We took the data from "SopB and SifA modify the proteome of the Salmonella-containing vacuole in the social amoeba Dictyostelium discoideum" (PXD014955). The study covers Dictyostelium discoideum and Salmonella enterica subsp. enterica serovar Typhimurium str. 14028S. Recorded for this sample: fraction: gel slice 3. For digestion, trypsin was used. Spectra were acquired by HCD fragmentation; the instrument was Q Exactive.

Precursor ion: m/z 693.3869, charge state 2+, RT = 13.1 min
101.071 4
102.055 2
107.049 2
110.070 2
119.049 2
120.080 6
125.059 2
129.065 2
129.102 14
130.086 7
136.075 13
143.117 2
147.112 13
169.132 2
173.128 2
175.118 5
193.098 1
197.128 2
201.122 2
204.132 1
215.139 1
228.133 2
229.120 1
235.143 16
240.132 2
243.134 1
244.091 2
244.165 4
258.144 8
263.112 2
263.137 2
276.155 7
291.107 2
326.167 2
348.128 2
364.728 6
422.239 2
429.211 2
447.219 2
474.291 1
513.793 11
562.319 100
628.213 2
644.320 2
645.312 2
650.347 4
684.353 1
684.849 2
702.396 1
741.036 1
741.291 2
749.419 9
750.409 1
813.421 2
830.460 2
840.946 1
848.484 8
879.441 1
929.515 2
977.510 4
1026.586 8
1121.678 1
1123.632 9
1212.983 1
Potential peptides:
1. YVPPVQVEVVEK (confidence 0.99)
Theoretical neutral mass: 1384.7602 Da; Matched intensity: 71%; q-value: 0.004; Specificity: one end was not made by the enzyme
Matched peaks: 101.07 is imm Q; 102.06 is imm E; 129.10 is y1-H2O; 130.09 is y1-NH3; 136.08 is imm Y; 147.11 is y1; 169.13 is internal-VP-CO; 197.13 is internal-VP; 201.12 is internal-VE-CO; 228.13 is internal-VQ; 229.12 is internal-VE; 235.14 is a2; 258.14 is y2-H2O; 263.14 is b2; 276.16 is y2; 422.24 is internal-PPVQ; 474.29 is y4; 513.79 is y9²⁺; 562.32 is y10²⁺; 650.35 is internal-PPVQVE; 702.40 is y6; 830.46 is y7; 1026.59 is y9; 1123.63 is y10